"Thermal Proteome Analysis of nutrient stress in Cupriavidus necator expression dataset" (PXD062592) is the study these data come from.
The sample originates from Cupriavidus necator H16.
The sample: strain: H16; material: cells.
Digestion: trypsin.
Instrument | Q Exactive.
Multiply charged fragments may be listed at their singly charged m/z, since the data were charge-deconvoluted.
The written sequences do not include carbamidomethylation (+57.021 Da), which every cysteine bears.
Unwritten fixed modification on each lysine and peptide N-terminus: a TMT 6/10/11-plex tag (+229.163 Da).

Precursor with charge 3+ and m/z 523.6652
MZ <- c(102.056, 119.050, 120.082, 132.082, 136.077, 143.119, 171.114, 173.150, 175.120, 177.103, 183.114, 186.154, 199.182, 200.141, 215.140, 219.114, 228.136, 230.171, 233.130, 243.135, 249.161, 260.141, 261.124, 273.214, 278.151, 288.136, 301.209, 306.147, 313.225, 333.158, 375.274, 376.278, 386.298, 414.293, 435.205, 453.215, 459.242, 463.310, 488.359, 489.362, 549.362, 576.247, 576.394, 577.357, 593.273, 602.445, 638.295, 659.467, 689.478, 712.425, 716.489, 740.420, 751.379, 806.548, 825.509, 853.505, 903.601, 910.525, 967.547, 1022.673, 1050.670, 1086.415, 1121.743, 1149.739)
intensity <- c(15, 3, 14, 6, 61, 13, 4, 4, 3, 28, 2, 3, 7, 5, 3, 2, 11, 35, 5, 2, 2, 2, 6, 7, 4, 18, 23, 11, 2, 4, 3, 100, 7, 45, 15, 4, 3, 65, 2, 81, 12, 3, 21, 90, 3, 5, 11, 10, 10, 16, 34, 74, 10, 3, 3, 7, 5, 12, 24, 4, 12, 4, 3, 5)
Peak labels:
376.278,y1
577.357,b3
489.362,y2
740.420,b4
136.077,imm. Y
414.293,b2
230.171,whole tag
716.489,y5
967.547,b7
301.209,b1
712.425,a4
143.119,internal IG-CO
549.362,a3
910.525,b6
228.136,internal IGG
659.467,y4
853.505,b5
386.298,a2
273.214,a1
602.445,y3
171.114,internal IG
825.509,a5
Possible peptides: {"ALYYIGGIIK": 0.99}
Precursor mass error: -0.4 ppm | Matched intensity: 67% | Backbone bonds with an ion: 9 of 9 | Precursor neutral mass: 1567.974 Da | Termini: one end was not made by the enzyme